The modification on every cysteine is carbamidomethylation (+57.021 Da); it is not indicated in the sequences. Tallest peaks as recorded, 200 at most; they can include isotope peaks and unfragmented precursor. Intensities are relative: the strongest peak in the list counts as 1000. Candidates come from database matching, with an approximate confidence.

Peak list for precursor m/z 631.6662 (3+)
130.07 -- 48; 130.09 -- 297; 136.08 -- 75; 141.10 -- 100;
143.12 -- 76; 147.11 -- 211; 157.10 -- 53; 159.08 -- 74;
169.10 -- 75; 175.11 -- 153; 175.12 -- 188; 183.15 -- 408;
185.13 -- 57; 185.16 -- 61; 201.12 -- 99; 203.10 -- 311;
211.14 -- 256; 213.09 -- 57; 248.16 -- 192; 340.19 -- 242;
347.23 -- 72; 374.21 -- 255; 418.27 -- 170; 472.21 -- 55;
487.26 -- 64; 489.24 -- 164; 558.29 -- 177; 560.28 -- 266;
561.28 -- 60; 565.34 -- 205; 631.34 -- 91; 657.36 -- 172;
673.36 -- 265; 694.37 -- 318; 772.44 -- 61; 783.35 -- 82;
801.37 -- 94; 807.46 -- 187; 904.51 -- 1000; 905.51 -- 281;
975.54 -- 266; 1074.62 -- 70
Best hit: TTIDAETSVAPLEFAVTK (very high, 99%)
Modified residues: none | Monoisotopic mass: 1891.9779 Da | Precursor error: -0.6 ppm | Explained intensity: 73% | Observed mass: 1891.977 Da | Order not shown by the fragments: I3-S8
Peak annotations: y1-17 = 130.09, int(AP-28) = 141.10, y1 = 147.11, int(AP) = 169.10, a2 = 175.11, int(PL-28) = 183.15, y4-17^2+ = 201.12, b2 = 203.10, int(PL) = 211.14, y2 = 248.16, int(PLE) = 340.19, y3 = 347.23, y4 = 418.27, int(PLEF) = 487.26, int(PLEFA) = 558.29, y5 = 565.34, int(PLEFAV) = 657.36, y6 = 694.37, b8-18 = 801.37, y7 = 807.46, y8 = 904.51, y8 13C = 905.51, y9 = 975.54, y10 = 1074.62

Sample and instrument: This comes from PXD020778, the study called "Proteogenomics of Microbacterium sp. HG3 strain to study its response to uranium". Sample source (organism): Microbacterium sp. Enzyme: trypsin. The instrument was Q Exactive HF.